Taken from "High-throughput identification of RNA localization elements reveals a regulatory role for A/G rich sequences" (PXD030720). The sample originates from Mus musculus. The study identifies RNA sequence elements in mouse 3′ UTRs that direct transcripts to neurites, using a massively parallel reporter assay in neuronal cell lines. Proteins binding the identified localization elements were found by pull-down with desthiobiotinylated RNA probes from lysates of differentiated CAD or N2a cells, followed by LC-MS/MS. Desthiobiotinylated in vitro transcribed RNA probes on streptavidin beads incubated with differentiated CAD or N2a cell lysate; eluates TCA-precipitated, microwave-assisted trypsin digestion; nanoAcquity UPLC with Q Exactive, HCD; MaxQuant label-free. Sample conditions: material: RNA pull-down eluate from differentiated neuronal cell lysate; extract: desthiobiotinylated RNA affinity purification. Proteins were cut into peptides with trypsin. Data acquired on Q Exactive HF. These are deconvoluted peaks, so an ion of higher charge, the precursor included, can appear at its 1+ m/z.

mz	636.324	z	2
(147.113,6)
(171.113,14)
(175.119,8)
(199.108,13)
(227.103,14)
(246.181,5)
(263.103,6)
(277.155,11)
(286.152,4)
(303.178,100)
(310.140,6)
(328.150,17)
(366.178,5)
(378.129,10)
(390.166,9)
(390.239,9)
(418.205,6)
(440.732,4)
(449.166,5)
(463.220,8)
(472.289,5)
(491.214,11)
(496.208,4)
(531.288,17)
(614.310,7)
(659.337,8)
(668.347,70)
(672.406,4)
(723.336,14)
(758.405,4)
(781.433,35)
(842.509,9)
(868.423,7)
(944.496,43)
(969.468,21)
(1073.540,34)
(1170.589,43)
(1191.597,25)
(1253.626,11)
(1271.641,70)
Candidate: TPEYLHIDQR
Certainty: near certain, 99%
Chemical formula: C56H86N16O18
Monoisotopic mass: 1270.6306 Da
Share of listed intensity explained: 80%
Backbone bonds with an ion: 9 of 9
Assignments:
  303.18 y2
  668.35 y5
  1271.64 parent
  1170.59 y9
  944.50 y7
  781.43 y6
  1073.54 y8
  969.47 b8
  531.29 y4
  328.15 b3
  227.10 int. PE
  171.11 a2
  199.11 b2
  277.16 int. YL
  491.21 b4
  390.17 int. PEY
  175.12 y1
  463.22 a4
  418.21 y3
  310.14 b3-H2O
  366.18 int. HID
  286.15 y2-NH3